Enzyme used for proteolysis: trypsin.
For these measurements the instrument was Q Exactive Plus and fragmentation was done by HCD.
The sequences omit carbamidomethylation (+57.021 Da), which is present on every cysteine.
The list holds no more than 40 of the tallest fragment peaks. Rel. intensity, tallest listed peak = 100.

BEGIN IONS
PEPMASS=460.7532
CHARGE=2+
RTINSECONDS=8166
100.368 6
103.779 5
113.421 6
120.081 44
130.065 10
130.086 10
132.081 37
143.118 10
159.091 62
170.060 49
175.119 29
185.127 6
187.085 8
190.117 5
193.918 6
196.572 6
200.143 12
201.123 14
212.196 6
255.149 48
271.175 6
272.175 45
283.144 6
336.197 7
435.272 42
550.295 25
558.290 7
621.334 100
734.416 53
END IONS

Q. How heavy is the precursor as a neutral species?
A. 919.492 Da = 2 × (m/z − 1.00728).

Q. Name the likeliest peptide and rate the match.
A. WLADFLR 99%

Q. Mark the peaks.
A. 120.08 -> Imm-F | 159.09 -> Imm-W | 175.12 -> y1+ | 185.13 -> LA internal | 271.18 -> y2-NH3+ | 272.18 -> a2+ | 435.27 -> y3+ | 550.30 -> y4+ | 621.33 -> y5+ | 734.42 -> y6+

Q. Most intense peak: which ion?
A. m/z 621.334 is y5+: the last 5 residues (ADFLR), charge 1+.

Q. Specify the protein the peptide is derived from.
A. Slit homolog 1 protein (SLIT1, O75093), residues 449 to 455.

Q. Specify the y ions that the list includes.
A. y1, y3, y4, y5 and y6.

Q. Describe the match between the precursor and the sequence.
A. With a calculated m/z of 460.7531, the error comes to +0.3 ppm.